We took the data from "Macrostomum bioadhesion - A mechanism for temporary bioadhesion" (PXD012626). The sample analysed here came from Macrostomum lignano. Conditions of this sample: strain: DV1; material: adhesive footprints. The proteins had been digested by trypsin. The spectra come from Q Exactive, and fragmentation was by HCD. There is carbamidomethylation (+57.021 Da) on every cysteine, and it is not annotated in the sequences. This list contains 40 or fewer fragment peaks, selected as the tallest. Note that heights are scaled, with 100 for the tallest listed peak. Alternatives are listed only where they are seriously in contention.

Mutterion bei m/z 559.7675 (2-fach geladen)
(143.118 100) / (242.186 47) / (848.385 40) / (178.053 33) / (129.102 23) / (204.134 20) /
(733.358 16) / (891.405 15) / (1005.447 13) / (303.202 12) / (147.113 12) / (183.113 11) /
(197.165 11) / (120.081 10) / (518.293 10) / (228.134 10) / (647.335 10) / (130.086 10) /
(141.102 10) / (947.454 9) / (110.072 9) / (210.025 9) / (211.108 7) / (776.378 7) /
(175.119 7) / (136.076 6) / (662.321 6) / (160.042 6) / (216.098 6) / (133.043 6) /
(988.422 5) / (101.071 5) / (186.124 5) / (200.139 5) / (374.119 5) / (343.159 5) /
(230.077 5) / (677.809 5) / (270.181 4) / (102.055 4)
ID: INDEESQVGK
Certainty: confident
Modified residues: none; Intensity explained: 34%; Backbone bonds with an ion: 8 of 9; Neutral mass: 1117.520 Da; Order not fixed by the main ion series: S6-Q7
Fragment assignments: 101.071 [imm. Q], 102.055 [imm. E], 129.102 [y1-H2O], 130.086 [y1-NH3], 147.113 [y1], 186.124 [y2-H2O], 200.139 [a2], 204.134 [y2], 211.108 [b2-NH3], 228.134 [b2], 303.202 [y3], 343.159 [b3], 374.119 [int DEE], 518.293 [y5], 647.335 [y6], 776.378 [y7], 891.405 [y8], 988.422 [y9-NH3], 1005.447 [y9]